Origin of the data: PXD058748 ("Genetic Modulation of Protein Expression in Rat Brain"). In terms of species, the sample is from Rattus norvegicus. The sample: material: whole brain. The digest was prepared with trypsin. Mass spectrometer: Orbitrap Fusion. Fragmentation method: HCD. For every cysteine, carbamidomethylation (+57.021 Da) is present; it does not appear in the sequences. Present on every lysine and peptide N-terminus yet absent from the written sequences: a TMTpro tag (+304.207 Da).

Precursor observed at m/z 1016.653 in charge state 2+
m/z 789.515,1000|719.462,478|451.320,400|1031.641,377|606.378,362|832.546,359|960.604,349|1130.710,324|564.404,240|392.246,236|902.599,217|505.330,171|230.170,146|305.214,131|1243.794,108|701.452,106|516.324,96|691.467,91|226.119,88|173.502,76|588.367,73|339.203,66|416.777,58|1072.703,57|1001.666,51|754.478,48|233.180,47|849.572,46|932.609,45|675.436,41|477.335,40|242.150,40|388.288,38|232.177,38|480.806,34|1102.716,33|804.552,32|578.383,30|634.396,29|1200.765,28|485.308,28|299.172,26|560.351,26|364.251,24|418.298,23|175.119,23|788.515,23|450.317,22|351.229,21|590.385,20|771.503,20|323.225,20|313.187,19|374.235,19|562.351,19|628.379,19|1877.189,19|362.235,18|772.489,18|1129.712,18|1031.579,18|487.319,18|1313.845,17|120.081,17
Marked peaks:
m/z 789.515: y4
m/z 719.462: b4
m/z 451.320: y1
m/z 1031.641: b7
m/z 606.378: b3
m/z 832.546: b5
m/z 960.604: b6
m/z 1130.710: b8
m/z 564.404: y2
m/z 392.246: b1
m/z 902.599: y5
m/z 505.330: b2
m/z 305.214: whole tag
m/z 1243.794: b9
m/z 701.452: b4-H2O
m/z 691.467: a4
m/z 226.119: int PQ
m/z 588.367: b3-H2O
m/z 339.203: int LPQ
m/z 1072.703: y7
m/z 1001.666: y6
m/z 932.609: a6
m/z 675.436: y3-NH3
m/z 477.335: a2
m/z 242.150: int LQ
m/z 1102.716: a8
m/z 804.552: a5
m/z 578.383: a3
m/z 1200.765: y8
m/z 299.172: int QAV
m/z 364.251: a1
m/z 771.503: y4-H2O
m/z 313.187: int LQA
m/z 772.489: y4-NH3
m/z 487.319: b2-H2O
m/z 1313.845: y9
Interpretation: SLTLLQAVLPQIK (firm)
Chemical formula: C82[13C]14H168N18[15N]4O24; Share of listed intensity explained: 85%; Bonds covered: 11 of 12; Species: Rattus norvegicus; Neutral mass: 2031.291 Da; Stretches of unproven order: P10-Q11